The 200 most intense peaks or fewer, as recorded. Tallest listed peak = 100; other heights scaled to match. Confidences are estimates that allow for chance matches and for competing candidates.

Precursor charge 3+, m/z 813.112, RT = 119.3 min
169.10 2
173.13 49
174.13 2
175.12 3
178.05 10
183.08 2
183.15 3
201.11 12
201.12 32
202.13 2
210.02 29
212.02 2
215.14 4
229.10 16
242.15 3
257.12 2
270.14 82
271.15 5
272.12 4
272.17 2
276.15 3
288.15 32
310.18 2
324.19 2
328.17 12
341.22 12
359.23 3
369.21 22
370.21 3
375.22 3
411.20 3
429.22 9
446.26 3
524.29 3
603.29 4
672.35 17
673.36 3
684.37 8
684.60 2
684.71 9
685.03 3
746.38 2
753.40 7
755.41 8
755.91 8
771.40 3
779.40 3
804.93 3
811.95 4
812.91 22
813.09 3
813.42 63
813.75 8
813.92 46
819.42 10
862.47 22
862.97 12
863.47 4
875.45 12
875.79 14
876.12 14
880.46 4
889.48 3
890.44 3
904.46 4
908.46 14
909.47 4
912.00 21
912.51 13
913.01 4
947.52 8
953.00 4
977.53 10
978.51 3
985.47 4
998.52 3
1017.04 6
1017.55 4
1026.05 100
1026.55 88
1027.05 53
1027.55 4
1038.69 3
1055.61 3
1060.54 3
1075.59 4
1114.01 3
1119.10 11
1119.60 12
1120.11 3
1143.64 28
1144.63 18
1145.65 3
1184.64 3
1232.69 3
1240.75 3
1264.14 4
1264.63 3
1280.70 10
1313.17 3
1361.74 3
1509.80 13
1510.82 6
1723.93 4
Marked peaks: 276.15 -> y2, 375.22 -> y3, 446.26 -> y4, 672.35 -> y6, 819.42 -> y7, 947.52 -> y8, 1143.64 -> y10, 1280.70 -> y11, 1509.80 -> y14, 755.41 -> y14++, 1723.93 -> y16, 862.47 -> y16++, 912.00 -> y17++, 977.53 -> y18++, 1026.05 -> y19++, 1075.59 -> y20++, 1119.10 -> y21++, 201.12 -> b2, 288.15 -> b3, 328.17 -> y6-NH3++, 1017.04 -> y19-H2O++, 270.14 -> b3-H2O, 369.21 -> b4-H2O, 173.13 -> a2, 201.11 -> int. PM-CO, 215.14 -> int. TL, 229.10 -> int. PM, 429.22 -> int. PMVT, 174.13 -> a2 isotope, 202.13 -> b2 isotope, 271.15 -> b3-H2O isotope, 370.21 -> b4-H2O isotope, 673.36 -> y6 isotope, 755.91 -> y14++ isotope, 862.97 -> y16++ isotope, 863.47 -> y16++ 2nd isotope, 912.51 -> y17++ isotope, 913.01 -> y17++ 2nd isotope, 1017.55 -> y19-H2O++ isotope, 1026.55 -> y19++ isotope, 1027.05 -> y19++ 2nd isotope, 1027.55 -> y19++ 3rd isotope, 1119.60 -> y21++ isotope, 1120.11 -> y21++ 2nd isotope, 1144.63 -> y10 isotope, 1145.65 -> y10 2nd isotope
Sequences that fit: {"SLSVPMVTLGTAHPVKFPEAVEK": "almost certain, 99%"}
Modified residues: none
Calculated mass: 2436.3087 Da
Matched intensity: 66%
Backbone bonds with an ion: 15 of 22
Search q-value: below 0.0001
Source protein: Threonine synthase (thrC, P29363)
Taxon: Pseudomonas aeruginosa
Residues whose order the peaks leave open: S1-L2, T8-L9, G10-A12, P14-V15, P18-E19, E22-K23

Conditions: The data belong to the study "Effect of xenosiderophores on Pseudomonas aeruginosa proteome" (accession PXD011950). The specimen is from Pseudomonas aeruginosa PAO1. Digestion protease: trypsin. The instrument was Q Exactive.